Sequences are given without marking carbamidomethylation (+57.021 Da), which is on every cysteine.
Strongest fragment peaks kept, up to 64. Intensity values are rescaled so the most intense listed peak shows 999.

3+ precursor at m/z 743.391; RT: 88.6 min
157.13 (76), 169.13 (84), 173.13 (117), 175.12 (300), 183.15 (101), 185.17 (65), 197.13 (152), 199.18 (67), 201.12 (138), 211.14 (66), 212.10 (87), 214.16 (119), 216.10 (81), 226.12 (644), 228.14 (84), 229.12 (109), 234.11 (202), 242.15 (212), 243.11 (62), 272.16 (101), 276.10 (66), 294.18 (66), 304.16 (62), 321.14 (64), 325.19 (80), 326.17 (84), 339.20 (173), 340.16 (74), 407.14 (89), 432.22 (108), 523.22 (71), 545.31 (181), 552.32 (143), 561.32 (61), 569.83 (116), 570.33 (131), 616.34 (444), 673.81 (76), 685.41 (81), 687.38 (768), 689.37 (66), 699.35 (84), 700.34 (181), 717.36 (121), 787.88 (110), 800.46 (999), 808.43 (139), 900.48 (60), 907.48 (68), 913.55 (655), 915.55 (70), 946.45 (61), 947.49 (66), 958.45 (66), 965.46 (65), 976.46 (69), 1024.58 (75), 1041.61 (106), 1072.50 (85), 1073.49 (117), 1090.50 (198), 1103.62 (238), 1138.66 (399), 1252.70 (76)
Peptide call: QLTVQM[Oxidation]MQNPQILAALQER (very high, 99%)
Modifications: oxidation on M6 | Molecular formula: C94H162N28O30S2 | Calculated mass: 2227.1453 Da | Intensity explained: 77% | Protein match: Nucleosome assembly protein 1-like 1 (NAP1L1, P55209) | Species: Homo sapiens | Residues the ladder does not order: Q1-L2, T3-M6, M7-Q8
Peak labels: [(175.12, "y1"), (304.16, "y2"), (432.22, "y3"), (545.31, "y4"), (616.34, "y5"), (687.38, "y6"), (800.46, "y7"), (913.55, "y8"), (1041.61, "y9"), (1138.66, "y10"), (569.83, "y10^2"), (1252.70, "y11"), (242.15, "b2"), (717.36, "b6"), (976.46, "b8"), (1090.50, "b9"), (1024.58, "y9-NH3"), (561.32, "y10-NH3^2"), (325.19, "b3-H2O"), (326.17, "b3-NH3"), (552.32, "b5-H2O"), (699.35, "b6-H2O"), (700.34, "b6-NH3"), (958.45, "b8-H2O"), (1072.50, "b9-H2O"), (1073.49, "b9-NH3"), (214.16, "a2"), (689.37, "a6"), (173.13, "internal TV-CO"), (201.12, "internal TV"), (212.10, "internal NP"), (226.12, "internal PQ"), (228.14, "internal VQ"), (243.11, "internal QN"), (276.10, "internal QM[Oxidation]"), (339.20, "internal PQI"), (340.16, "internal QNP"), (407.14, "internal QM[Oxidation]M"), (570.33, "y10^2+i")]

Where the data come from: Biological source: Homo sapiens. Sample conditions: time: 1 h; method: label-free. Cleavage enzyme: trypsin. Note that fragmentation was by HCD.